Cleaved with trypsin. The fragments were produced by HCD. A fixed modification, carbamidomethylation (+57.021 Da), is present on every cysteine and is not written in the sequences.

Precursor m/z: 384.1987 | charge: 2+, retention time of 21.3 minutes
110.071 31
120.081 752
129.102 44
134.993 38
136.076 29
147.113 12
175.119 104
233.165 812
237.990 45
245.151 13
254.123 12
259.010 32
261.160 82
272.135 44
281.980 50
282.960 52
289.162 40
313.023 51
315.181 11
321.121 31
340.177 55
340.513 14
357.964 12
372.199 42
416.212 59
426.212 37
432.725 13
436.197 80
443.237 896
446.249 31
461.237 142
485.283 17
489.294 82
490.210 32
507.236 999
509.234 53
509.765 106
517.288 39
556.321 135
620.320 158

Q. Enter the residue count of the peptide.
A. Number of residues: 6.

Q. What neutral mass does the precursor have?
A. Mass (neutral) 766.383 Da, computed as (m/z − 1.00728) × 2.

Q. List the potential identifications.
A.
  FIAM[Oxidation]NR - secure, 99%

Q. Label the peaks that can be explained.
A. 120.081 = imm(F), 175.119 = y1, 233.165 = a2, 254.123 = y4 2+, 261.160 = b2, 272.135 = y2-NH3, 289.162 = y2, 372.199 = y3-CH4SO, 436.197 = y3, 443.237 = y4-CH4SO, 490.210 = y4-NH3, 507.236 = y4, 556.321 = y5-CH4SO, 620.320 = y5

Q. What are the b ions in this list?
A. b2.

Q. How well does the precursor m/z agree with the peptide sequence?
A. Against the calculated m/z of 384.1971, the error is +4.2 ppm.

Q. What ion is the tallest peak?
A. Ion: y4. m/z: 507.236. Corresponds to the last 4 residues (AMNR), charge 1+.

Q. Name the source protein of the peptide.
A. Cytohesin-1 (CYTH1, Q15438), residues 214 to 219; it is shared, with other genes numbering 1.